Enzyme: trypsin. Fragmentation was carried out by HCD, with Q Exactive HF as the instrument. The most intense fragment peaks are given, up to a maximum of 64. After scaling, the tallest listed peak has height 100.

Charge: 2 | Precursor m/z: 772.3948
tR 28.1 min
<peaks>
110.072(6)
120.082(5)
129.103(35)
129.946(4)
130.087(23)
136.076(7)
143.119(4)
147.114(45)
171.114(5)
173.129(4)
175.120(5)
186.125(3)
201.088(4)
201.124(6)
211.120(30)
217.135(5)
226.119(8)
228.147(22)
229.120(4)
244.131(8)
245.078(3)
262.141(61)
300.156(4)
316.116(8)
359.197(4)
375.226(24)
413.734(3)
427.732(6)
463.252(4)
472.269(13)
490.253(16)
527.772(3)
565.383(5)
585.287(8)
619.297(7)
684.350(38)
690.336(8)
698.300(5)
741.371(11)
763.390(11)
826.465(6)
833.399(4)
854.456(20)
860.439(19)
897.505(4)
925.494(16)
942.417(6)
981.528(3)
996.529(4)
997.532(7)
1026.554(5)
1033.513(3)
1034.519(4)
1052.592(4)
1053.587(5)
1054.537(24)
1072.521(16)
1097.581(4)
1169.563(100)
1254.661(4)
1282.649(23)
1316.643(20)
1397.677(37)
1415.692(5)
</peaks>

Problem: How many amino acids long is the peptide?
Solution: Residues: 14.

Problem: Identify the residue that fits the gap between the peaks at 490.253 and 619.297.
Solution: A difference of 129.044 is observed; it matches glutamate (E), residue mass 129.043.

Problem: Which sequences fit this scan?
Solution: ARPFPDGLAEDIDK (confidence 99%)

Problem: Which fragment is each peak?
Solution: b11 = 1169.56, y2 = 262.14, y1 = 147.11, b6 = 684.35, b13 = 1397.68, y1-H2O = 129.10, b2-NH3 = 211.12, y3 = 375.23, b10 = 1054.54, b12 = 1282.65, y1-NH3 = 130.09, b2 = 228.15, b8 = 854.46, y12 = 1316.64, y8 = 860.44, b9 = 925.49, y10 = 1072.52, y4 = 490.25, b4 = 472.27, b7 = 741.37, p-H2O^2+ = 763.39, y6 = 690.34, b11^2+ = 585.29, y2-H2O = 244.13, internal-AED = 316.12, y5 = 619.30, internal-DI-CO = 201.12, a8 = 826.47, b8^2+ = 427.73, immonium F = 120.08, internal-GL = 171.11, a9 = 897.51, b9^2+ = 463.25, internal-AE = 201.09, internal-DI = 229.12, internal-GL-CO = 143.12, a12 = 1254.66, internal-ED = 245.08, b10^2+ = 527.77

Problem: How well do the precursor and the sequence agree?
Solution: The calculated value is m/z 772.3912, and the resulting error is +4.7 ppm.

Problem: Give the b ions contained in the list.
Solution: b2, b4, b6, b7, b8, b9, b10, b11, b12 and b13.